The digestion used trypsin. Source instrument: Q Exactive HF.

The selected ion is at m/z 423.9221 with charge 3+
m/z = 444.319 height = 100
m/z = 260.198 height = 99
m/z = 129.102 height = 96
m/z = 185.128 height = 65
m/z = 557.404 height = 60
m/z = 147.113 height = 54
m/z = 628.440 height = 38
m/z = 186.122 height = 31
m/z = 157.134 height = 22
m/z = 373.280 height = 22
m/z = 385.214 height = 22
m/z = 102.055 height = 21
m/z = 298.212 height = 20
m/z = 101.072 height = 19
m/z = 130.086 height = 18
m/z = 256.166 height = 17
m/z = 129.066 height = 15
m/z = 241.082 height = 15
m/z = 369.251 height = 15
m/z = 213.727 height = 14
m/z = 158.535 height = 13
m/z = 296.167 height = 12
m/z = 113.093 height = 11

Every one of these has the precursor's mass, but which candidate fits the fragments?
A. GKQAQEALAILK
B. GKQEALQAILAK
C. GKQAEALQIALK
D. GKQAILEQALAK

A

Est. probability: 99%
Ion assignments: 101.072 = Q immonium; 102.055 = E immonium; 129.102 = y1-H2O; 130.086 = y1-NH3; 147.113 = y1; 157.134 = int(AL-CO); 185.128 = int(AL); 186.122 = b2; 256.166 = int(ALA); 260.198 = y2; 296.167 = b3-H2O; 298.212 = int(LAI); 369.251 = int(ALAI); 373.280 = y3; 385.214 = b4; 444.319 = y4; 557.404 = y5; 628.440 = y6